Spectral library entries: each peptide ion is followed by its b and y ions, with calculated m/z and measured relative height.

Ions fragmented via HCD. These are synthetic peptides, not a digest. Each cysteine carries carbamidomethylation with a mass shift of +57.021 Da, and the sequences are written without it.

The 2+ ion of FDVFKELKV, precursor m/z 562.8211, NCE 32
[118.086,8] y1
[246.181,38] y2
[263.103,100] b2
[359.265,16] y3
[362.171,35] b3
[382.239,12] y6++
[431.773,27] y7++
[488.308,12] y4
[489.287,19] y8++
[504.282,19] b8++
[509.239,6] b4
[616.403,31] y5
[637.334,5] b5
[763.471,55] y6
[766.377,27] b6
[862.540,27] y7
[879.461,24] b7
[977.567,21] y8
[1007.556,2] b8

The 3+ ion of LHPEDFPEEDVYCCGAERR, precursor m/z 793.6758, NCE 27
[251.150,48] b2
[331.220,1] y2
[585.761,2] y9++
[707.796,1] y11++
[820.843,6] y13++
[894.377,15] y14++
[951.891,5] y15++
[1016.412,3] y16++
[1064.939,100] y17++
[1170.514,2] y9

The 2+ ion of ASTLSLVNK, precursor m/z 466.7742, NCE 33
[147.113,18] y1
[159.076,17] b2
[260.124,4] b3
[261.156,65] y2
[337.216,3] y6++
[360.224,35] y3
[473.308,18] y4
[560.340,100] y5
[672.393,5] b7
[673.424,43] y6
[774.472,25] y7
[861.504,8] y8

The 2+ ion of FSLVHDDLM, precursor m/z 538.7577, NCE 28
[150.058,100] y1
[235.108,25] b2
[263.142,10] y2
[348.192,4] b3
[407.690,25] b7++
[421.707,3] y7++
[447.260,2] b4
[464.232,6] b8++
[584.319,7] b5
[630.255,14] y5
[699.346,3] b6
[729.324,13] y6
[814.373,47] b7
[842.408,31] y7
[927.457,64] b8
[929.440,32] y8

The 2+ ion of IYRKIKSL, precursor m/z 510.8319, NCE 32
[132.102,21] y1
[219.134,41] y2
[347.229,16] y3
[401.769,100] b6++
[433.256,9] b3
[445.285,34] b7++
[454.290,79] y7++
[561.351,25] b4
[674.435,47] b5
[744.509,8] y6
[802.530,63] b6
[907.572,29] y7

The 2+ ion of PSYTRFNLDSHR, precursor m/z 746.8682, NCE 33
[175.119,60] y1
[185.092,8] b2
[312.178,8] y2
[348.155,3] b3
[399.210,100] y3
[514.237,5] y4
[605.304,5] b5
[627.321,3] y5
[659.812,6] b11++
[741.364,6] y6
[888.432,17] y7
[979.500,3] b8
[1094.526,91] b9
[1181.559,6] b10
[1318.617,18] b11

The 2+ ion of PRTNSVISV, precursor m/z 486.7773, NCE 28
[118.086,15] y1
[205.118,83] y2
[254.161,2] b2
[278.646,6] b5++
[318.202,7] y3
[328.180,14] b6++
[384.722,4] b7++
[428.238,12] b8++
[556.284,25] b5
[655.352,96] b6
[768.436,100] b7
[855.468,14] b8